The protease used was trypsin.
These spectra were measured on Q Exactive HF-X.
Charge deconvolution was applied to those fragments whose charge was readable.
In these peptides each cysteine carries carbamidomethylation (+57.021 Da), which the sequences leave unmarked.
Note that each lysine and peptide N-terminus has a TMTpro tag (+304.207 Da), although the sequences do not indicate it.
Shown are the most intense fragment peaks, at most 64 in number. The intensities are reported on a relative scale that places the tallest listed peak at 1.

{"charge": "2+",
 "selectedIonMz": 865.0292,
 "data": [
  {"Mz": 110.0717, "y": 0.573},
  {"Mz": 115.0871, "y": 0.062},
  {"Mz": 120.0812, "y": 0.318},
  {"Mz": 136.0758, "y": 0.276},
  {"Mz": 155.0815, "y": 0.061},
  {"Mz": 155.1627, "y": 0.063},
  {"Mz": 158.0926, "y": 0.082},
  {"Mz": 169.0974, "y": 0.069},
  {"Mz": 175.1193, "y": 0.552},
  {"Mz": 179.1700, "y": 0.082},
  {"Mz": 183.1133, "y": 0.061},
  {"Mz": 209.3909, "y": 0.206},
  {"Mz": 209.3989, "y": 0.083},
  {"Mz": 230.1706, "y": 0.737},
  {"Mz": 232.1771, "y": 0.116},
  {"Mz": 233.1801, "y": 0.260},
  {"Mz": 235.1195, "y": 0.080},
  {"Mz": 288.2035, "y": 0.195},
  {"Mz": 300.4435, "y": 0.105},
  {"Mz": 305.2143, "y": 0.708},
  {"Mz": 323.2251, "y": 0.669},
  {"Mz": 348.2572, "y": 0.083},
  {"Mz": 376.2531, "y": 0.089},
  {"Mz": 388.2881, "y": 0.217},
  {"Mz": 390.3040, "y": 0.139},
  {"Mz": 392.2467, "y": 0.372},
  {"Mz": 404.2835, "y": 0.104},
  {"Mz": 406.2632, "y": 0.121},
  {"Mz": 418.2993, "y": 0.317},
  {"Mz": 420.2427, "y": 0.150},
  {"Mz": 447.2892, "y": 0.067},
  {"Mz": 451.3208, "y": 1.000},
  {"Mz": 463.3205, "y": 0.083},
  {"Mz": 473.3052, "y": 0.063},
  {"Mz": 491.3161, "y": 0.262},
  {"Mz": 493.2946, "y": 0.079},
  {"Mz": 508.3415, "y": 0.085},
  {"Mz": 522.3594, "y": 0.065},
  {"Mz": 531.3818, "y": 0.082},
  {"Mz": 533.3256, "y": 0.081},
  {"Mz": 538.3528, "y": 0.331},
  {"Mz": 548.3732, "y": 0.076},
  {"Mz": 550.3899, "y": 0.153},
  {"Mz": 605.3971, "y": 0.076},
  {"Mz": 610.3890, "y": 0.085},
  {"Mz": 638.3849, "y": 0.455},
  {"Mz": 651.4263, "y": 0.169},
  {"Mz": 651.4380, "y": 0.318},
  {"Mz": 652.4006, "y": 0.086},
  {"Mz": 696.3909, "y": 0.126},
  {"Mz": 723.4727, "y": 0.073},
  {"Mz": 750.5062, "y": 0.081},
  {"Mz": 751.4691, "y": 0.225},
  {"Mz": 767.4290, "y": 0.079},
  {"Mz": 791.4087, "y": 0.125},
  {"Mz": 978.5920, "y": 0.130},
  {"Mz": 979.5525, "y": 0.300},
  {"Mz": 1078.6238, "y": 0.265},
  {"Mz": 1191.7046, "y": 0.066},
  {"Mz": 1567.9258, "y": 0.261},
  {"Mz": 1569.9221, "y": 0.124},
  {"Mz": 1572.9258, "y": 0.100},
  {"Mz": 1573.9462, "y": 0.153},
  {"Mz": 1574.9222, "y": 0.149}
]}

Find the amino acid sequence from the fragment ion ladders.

Precursor (2+) at m/z 865.0292: neutral mass 1728.044 Da.

y-ion series, C-terminus onward, starting at 19.018 (water plus a proton):
y1 451.3208: +432.3030 = K(+304.21)
y2 538.3528: +87.0320 = S
y3 651.4380: +113.0852 = L/I
y4 750.5062: +99.0682 = V
y6 978.5920: +228.0858 = a gap (could be M + P, or N + N, in either order)
Subtracting the last y ion from MH+: 750.46 = an unresolved gap

Stepping through the b ions from the N-terminus, beginning from a proton (1.007):
b1 392.2467: +391.2394 = S with the terminal +304.21
b2 491.3161: +99.0694 = V
b3 638.3849: +147.0688 = F
b4 751.4691: +113.0842 = L/I
b6 979.5525: +228.0834 = a gap (could be M + P, or N + N, in either order)
b7 1078.6238: +99.0713 = V
b8 1191.7046: +113.0808 = L/I
From: last b ion; to: whole peptide (MH+ - H2O); difference: 519.34 = a gap (could be K(+304.21) + S, in either order)

Reading, N- to C-terminus: SVFL[gap 228.0834]VLSK (unresolved stretches are given as masses). Each L may be isoleucine.

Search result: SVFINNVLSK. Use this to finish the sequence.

The gap of 228.0834 is NN, calculated 228.086.
Calculated mass 1728.043 Da; observed 1728.044 Da.

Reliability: almost certain
Peak annotations:
  451.3208 y1
  538.3528 y2
  651.4380 y3
  750.5062 y4
  978.5920 y6
  392.2467 b1
  491.3161 b2
  638.3849 b3
  751.4691 b4
  979.5525 b6
  1078.6238 b7
  1191.7046 b8
  473.3052 b2-H2O
  463.3205 a2
  610.3890 a3
  723.4727 a4
  120.0812 F immonium
  305.2143 tag ion